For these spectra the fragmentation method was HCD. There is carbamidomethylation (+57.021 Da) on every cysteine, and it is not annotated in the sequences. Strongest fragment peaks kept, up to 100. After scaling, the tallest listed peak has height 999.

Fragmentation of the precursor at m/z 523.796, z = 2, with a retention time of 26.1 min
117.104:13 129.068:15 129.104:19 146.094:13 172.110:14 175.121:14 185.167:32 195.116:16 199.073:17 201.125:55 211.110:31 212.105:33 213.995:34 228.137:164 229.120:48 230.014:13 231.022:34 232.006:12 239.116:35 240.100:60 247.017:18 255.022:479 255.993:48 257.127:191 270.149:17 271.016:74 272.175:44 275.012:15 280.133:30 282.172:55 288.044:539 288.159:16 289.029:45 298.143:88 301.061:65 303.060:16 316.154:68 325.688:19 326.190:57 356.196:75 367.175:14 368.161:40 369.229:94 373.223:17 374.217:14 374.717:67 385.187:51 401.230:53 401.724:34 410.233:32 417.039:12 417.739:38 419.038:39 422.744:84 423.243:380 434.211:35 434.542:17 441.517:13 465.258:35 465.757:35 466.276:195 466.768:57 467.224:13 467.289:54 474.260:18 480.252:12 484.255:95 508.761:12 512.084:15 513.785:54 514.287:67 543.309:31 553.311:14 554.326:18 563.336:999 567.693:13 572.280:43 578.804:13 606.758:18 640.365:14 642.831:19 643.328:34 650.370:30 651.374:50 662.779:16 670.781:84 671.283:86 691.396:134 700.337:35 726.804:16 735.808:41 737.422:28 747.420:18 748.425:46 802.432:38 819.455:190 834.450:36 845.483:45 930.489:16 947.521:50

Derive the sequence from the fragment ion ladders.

The precursor at m/z 523.796 with charge 2+ has a neutral mass of 1045.577 Da.

In the y series, reading runs from the C-terminus and begins at water plus a proton (19.018):
y1 175.121: +156.103 = R
y2 272.175: +97.054 = P
y3 369.229: +97.054 = P
y4 466.276: +97.047 = P
y5 563.336: +97.060 = P
y6 691.396: +128.060 = Q
y7 748.425: +57.029 = G
y8 819.455: +71.030 = A
y9 947.521: +128.066 = Q
Gap between the last y ion and the whole peptide (MH+): 99.06 = V

Stepping through the b ions from the N-terminus, beginning from a proton (1.007):
b2 228.137: +227.130 = tentatively A + R, or L/I + N, or Q + V, order unknown
b? 356.196: +128.059 = tentatively Q, or A + G, order unknown
b? 484.255: +128.059 = Q

Calculated mass 1045.567 Da; matched peptide VQAGQPPPPR.

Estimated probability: 0.99
Matched peaks:
175.121 → y(1)
272.175 → y(2)
369.229 → y(3)
466.276 → y(4)
563.336 → y(5)
282.172 → y(5)^2
691.396 → y(6)
748.425 → y(7)
374.717 → y(7)^2
819.455 → y(8)
410.233 → y(8)^2
947.521 → y(9)
474.260 → y(9)^2
228.137 → b(2)
356.196 → b(4)
484.255 → b(5)
802.432 → y(8)-NH3
401.724 → y(8)-NH3^2
930.489 → y(9)-NH3
211.110 → b(2)-NH3
467.224 → b(5)-NH3
257.127 → internal-QAG
385.187 → internal-QAGQ